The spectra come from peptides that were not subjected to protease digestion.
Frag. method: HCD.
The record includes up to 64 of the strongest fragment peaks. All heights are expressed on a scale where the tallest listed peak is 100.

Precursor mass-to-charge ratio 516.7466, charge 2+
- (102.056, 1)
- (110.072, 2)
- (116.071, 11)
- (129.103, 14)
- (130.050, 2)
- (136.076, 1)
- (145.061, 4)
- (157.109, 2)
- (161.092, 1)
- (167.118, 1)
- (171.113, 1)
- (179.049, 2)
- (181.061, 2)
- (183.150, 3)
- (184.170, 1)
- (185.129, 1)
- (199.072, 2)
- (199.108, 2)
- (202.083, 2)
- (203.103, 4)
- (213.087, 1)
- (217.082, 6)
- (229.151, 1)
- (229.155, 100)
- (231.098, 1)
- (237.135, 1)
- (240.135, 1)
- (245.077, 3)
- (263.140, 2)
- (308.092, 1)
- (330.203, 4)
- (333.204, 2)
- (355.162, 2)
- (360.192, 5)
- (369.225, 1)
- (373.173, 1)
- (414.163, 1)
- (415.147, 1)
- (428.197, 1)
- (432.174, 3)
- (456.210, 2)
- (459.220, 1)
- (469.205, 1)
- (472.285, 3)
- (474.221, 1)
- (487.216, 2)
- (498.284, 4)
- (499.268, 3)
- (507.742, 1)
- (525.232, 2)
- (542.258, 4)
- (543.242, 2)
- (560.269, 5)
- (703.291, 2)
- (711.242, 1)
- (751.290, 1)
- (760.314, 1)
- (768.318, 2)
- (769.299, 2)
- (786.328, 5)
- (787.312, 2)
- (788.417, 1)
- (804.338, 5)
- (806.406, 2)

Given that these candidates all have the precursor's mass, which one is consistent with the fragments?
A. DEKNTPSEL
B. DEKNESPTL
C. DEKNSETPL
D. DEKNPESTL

C
b and y ions with a match: 4 for A, 6 for B, 8 for C and 4 for D.

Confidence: fairly confident, 95%
Interpreted peaks: 229.16 = y2 +PL, 330.20 = y3 +T, 788.42 = y7, 245.08 = b2 +DE, 373.17 = b3 +K, 487.22 = b4 +N, 703.29 = b6 +SE, 804.34 = b7 +T, 355.16 = b3-H2O, 469.21 = b4-H2O, 786.33 = b7-H2O, 787.31 = b7-NH3, 217.08 = a2, 459.22 = a4, 507.74 = parent-H2O^2, 171.11 = int TP-CO, 199.11 = int TP, 202.08 = int NS, 203.10 = int ET-CO, 213.09 = int ET-H2O, 231.10 = int ET, 432.17 = int NSET, 102.06 = imm(E)